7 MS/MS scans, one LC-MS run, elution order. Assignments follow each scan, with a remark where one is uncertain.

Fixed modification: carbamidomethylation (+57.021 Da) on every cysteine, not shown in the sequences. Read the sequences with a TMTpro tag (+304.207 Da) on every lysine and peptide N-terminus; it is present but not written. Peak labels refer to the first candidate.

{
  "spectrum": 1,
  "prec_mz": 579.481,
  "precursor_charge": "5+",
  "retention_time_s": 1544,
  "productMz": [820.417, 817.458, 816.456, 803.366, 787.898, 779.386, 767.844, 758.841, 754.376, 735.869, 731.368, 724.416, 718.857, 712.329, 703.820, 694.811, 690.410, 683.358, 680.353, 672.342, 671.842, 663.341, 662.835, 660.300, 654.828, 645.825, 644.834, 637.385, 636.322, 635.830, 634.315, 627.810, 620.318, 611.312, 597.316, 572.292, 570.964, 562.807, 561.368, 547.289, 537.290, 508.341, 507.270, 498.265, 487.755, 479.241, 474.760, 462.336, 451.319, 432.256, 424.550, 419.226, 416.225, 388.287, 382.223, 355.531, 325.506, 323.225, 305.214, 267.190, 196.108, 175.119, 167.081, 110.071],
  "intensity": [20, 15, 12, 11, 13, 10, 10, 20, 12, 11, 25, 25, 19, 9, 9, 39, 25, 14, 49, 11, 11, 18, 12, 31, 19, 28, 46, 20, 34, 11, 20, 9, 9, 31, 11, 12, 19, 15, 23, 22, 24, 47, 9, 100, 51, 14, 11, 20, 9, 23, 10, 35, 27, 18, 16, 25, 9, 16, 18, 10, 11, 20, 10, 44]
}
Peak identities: 175.119: y1, 416.225: y4, 419.226: y7++, 487.755: y8++, 325.506: y8+++, 537.290: y9++, 644.834: y11++, 680.353: y12++, 787.898: y14++, 382.223: b4++, 660.300: b8++, 703.820: b9++, 767.844: b10++, 803.366: b11++, 683.358: y6-NH3, 820.417: y7-NH3, 479.241: y8-NH3++, 572.292: y10-NH3++, 635.830: y11-H2O++, 636.322: y11-NH3++, 671.842: y12-NH3++, 735.869: y13-NH3++, 779.386: y14-NH3++, 498.265: b6-H3PO4++, 611.312: b8-H3PO4++, 654.828: b9-H3PO4++, 694.811: b9-H2O++, 718.857: b10-H3PO4++, 758.841: b10-H2O++, 754.376: b11-H3PO4++, 110.071: imm. H, 305.214: intact tag, 672.342: y12-NH3++ isotope
Top candidate: TSNRYS(ph)PESQAQSVHHQRPGSR
How sure: leaning
Also possible: T(ph)SNRYSPESQAQSVHHQRPGSR [doubtful]; TSNRYSPES(ph)QAQSVHHQRPGSR [doubtful]
Protein match: Nuclear receptor corepressor 1 (NCOR1, O75376)

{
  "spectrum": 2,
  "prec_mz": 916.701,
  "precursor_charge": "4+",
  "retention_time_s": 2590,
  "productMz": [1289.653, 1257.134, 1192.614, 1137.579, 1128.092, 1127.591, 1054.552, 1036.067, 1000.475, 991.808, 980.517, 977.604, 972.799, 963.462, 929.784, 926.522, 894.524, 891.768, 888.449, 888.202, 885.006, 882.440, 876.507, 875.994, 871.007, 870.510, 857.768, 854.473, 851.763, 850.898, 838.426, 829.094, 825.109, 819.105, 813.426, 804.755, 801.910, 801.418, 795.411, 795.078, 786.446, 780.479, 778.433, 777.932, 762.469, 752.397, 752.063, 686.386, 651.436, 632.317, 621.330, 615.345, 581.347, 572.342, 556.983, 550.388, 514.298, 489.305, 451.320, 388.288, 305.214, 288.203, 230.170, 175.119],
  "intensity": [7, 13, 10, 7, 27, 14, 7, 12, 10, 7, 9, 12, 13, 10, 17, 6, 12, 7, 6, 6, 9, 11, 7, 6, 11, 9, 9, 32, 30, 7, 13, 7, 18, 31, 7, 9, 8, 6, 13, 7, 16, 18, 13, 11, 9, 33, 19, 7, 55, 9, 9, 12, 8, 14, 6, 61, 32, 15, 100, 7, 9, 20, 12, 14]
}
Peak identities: 451.320: y1, 550.388: y2, 651.436: y3, 780.479: y4, 894.524: y5, 1054.552: y6, 786.446: b11++, 556.983: b12+++, 762.469: y4-H2O, 876.507: y5-H2O, 777.932: b11-NH3++, 875.994: b13-NH3++, 926.522: b14-NH3++, 1127.591: b18-H3PO4++, 305.214: intact tag, 778.433: b11-NH3++ isotope, 1128.092: b18-H3PO4++ isotope
Top candidate: TTPLRRPTETNPVTS(ph)NSDEECNETVK
How sure: doubtful
Also possible: TTPLRRPTETNPVTSNS(ph)DEECNETVK [doubtful]; TTPLRRPTETNPVT(ph)SNSDEECNETVK [doubtful]
Protein match: Transcriptional regulator ATRX (ATRX, P46100)

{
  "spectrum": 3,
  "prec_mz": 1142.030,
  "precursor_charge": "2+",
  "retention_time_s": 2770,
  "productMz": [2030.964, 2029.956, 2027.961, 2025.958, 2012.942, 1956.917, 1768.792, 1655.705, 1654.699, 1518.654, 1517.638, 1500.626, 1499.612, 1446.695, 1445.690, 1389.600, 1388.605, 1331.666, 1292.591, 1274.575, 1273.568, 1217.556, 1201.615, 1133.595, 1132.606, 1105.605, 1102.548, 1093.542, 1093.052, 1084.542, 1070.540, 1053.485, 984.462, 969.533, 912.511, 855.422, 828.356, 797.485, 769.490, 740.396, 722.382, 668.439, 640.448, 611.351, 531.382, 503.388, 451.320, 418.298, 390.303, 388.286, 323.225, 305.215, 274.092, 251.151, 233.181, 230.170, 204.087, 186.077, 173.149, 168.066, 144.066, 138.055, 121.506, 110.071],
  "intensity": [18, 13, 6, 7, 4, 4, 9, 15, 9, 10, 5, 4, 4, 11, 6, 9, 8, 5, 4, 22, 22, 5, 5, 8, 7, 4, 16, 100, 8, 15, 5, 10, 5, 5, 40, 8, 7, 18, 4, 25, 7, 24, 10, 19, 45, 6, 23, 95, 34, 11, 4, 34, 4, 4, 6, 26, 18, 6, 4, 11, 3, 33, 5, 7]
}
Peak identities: 451.320: y1, 611.351: y2, 740.396: y3, 855.422: y4, 984.462: y5, 418.298: b1, 531.382: b2, 668.439: b3, 797.485: b4, 912.511: b5, 969.533: b6, 1132.606: b7, 722.382: y3-H2O, 1053.485: y6-H3PO4, 1273.568: y8-H3PO4, 1388.605: y9-H3PO4, 1517.638: y10-H3PO4, 1201.615: b8-H3PO4, 1445.690: b10-H3PO4, 1654.699: b11-H2O, 390.303: a1, 503.388: a2, 640.448: a3, 769.490: a4, 251.151: internal IH, 110.071: imm. H, 305.215: intact tag, 1274.575: y8-H3PO4 isotope, 1389.600: y9-H3PO4 isotope, 1655.705: b11-H2O isotope
Top candidate: IIHEDGYS(ph)EDECK
How sure: confident
Also possible: n/a
Modifications: phosphorylation on S8; Bonds covered: 12 of 12; Protein match: Guanine nucleotide-binding protein G(i) subunit alpha-3 (GNAI3, P08754)

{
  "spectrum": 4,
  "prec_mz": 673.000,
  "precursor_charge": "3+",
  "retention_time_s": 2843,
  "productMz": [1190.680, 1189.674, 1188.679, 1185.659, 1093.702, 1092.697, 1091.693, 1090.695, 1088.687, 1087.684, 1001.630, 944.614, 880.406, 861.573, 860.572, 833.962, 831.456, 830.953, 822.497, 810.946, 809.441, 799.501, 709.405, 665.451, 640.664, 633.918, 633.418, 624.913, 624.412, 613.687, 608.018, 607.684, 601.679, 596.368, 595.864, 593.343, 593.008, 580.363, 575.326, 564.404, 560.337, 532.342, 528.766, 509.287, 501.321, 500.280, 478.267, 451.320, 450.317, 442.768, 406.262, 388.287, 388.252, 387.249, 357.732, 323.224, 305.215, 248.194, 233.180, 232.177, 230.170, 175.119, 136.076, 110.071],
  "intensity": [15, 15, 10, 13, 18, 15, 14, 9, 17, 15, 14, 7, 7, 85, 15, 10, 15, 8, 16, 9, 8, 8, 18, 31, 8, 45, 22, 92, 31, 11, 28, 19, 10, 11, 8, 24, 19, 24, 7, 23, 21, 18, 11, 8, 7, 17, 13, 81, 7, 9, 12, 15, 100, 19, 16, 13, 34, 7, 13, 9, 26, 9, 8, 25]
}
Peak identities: 451.320: y1, 580.363: y2, 709.405: y3, 323.224: b3++, 357.732: b4-H3PO4++, 305.215: intact tag
Top candidate: RLAS(ph)TS(ph)DIEEK
How sure: tentative
Also possible: RLAS(ph)T(ph)SDIEEK [doubtful]
Protein match: Protein phosphatase 1 regulatory subunit 12A (PPP1R12A, O14974)

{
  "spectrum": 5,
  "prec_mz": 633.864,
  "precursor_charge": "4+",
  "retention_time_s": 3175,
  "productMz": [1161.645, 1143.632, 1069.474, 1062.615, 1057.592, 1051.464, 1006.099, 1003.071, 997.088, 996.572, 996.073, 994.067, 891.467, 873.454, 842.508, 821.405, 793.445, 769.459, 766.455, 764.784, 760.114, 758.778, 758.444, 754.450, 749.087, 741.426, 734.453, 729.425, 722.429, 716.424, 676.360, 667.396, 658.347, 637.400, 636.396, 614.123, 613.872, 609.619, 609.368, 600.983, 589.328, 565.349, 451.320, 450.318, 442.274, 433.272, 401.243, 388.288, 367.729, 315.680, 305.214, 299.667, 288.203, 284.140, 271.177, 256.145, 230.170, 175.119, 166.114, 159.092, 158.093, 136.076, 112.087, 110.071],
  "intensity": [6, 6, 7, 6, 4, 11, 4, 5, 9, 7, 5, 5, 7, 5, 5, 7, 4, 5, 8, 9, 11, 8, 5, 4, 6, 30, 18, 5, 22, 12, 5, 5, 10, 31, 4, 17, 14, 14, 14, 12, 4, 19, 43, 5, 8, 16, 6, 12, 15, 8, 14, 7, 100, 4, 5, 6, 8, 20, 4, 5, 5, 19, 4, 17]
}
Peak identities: 175.119: y1, 288.203: y2, 741.426: y6, 442.274: b1, 729.425: b4, 842.508: b5, 749.087: b14+++, 158.093: y1-NH3, 271.177: y2-NH3, 994.067: y14-NH3++, 299.667: b3-H2O++, 609.368: parent-H3PO4++++, 401.243: internal SSIL, 110.071: imm. H, 112.087: imm. R-NH3, 305.214: intact tag, 609.619: parent-H3PO4++++ isotope
Top candidate: HSSILKPPRS(ph)PLQDLR
How sure: tentative
Also possible: HS(ph)SILKPPRSPLQDLR [doubtful]; HSS(ph)ILKPPRSPLQDLR [doubtful]
Protein match: Outer kinetochore KNL1 complex subunit KNL1 (KNL1, Q8NG31)

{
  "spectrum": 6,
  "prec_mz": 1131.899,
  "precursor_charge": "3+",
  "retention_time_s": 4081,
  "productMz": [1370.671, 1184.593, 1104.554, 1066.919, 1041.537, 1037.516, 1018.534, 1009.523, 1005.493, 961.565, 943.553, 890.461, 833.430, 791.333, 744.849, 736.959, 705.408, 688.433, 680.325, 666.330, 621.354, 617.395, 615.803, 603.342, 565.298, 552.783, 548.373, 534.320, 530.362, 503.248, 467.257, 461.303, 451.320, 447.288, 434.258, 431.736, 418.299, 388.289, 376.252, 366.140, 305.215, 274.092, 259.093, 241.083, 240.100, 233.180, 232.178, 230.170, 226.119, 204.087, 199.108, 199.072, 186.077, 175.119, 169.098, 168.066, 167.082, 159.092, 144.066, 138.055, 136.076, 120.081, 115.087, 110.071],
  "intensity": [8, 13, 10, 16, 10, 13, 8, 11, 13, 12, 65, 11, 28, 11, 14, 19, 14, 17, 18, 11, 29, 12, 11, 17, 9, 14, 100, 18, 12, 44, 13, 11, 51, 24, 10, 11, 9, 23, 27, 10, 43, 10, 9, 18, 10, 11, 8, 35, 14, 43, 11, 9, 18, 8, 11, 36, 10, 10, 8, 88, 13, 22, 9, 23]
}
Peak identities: 451.320: y1, 548.373: y2, 1041.537: y7, 376.252: b1, 447.288: b2, 534.320: b3, 621.354: b4, 833.430: b6, 890.461: b7, 1037.516: b8, 1184.593: b9, 1370.671: b10, 530.362: y2-H2O, 617.395: y3-H3PO4, 688.433: y4-H3PO4, 943.553: y7-H3PO4, 736.959: y9-H3PO4++, 603.342: b4-H2O, 1009.523: a8, 120.081: imm. F, 159.092: imm. W, 305.215: intact tag
Top candidate: AASSPDGFFWTQGS(ph)PKPGTAS(ph)PK
How sure: fairly confident
Also possible: AASSPDGFFWT(ph)QGSPKPGTAS(ph)PK [doubtful]
Modifications: phosphorylation on S14 and phosphorylation on S21; Bonds covered: 12 of 22; Protein match: Inactive tyrosine-protein kinase PRAG1 (PRAG1, Q86YV5)

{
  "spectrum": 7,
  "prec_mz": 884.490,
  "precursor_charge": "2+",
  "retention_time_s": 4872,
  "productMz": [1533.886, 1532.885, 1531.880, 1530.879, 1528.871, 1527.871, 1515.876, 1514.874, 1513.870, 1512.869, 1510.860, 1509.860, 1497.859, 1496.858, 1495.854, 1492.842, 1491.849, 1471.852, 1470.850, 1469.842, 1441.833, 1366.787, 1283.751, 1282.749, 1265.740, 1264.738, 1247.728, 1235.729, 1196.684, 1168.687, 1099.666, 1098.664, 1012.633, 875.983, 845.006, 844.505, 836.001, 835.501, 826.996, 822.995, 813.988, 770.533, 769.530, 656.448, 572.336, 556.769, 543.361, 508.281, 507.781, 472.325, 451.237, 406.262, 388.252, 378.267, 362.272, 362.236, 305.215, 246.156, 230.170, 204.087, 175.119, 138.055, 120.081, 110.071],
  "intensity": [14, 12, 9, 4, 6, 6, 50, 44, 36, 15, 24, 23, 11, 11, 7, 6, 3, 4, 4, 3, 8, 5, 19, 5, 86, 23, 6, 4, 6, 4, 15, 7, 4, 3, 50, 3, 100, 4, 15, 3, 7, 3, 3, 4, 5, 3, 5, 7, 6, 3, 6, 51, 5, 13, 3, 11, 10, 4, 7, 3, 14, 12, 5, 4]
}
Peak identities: 175.119: y1, 246.156: y2, 472.325: y4, 543.361: y5, 656.448: y6, 769.530: y7, 1098.664: y10, 406.262: b1, 1264.738: y12-H3PO4, 572.336: b3-H3PO4, 378.267: a1, 835.501: parent-H3PO4++, 875.983: parent-NH3++, 305.215: intact tag
Top candidate: TPS(ph)SQNLLALLAR
How sure: fairly confident
Also possible: n/a
Modifications: phosphorylation on S3; Bonds covered: 8 of 12; Protein match: Serine/threonine-protein kinase ULK1 (ULK1, O75385)

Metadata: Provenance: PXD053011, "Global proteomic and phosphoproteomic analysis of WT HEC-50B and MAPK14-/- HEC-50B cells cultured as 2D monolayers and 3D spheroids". The sample was sourced from Homo sapiens. Peptides were produced with trypsin as the protease. Fragment spectra were generated by HCD and measured on Orbitrap Exploris 480.